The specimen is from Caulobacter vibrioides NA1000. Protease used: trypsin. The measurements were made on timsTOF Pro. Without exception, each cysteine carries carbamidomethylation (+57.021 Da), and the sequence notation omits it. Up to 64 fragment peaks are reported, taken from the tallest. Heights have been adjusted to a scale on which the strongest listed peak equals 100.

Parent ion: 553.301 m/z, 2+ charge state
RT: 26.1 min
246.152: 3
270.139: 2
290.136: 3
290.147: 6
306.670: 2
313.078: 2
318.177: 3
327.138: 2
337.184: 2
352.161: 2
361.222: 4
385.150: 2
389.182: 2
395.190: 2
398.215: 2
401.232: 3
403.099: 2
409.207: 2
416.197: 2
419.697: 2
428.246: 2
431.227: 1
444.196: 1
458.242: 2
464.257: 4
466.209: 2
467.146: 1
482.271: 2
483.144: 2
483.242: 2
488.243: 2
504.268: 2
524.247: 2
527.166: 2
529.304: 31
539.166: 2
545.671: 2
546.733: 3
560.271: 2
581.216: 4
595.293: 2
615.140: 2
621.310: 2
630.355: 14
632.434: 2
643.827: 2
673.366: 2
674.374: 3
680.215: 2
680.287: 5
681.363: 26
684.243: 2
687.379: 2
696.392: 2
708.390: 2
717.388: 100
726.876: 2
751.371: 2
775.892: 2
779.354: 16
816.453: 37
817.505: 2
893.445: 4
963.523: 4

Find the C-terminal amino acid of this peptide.
R = arginine.

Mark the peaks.
y2 = 246.152, b3 = 290.147, int. AFV = 318.177, b5-H2O = 458.242, y9++ = 482.271, y5 = 529.304, y6 = 630.355, y7 = 717.388, y8 = 816.453, y9 = 963.523

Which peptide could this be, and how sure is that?
AAFVSTPSVAR
ID confidence: 99%

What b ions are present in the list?
b3.

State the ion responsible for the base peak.
Identity of m/z 717.388: y7 - the last 7 residues (STPSVAR), charge 1+.

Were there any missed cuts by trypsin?
None were missed.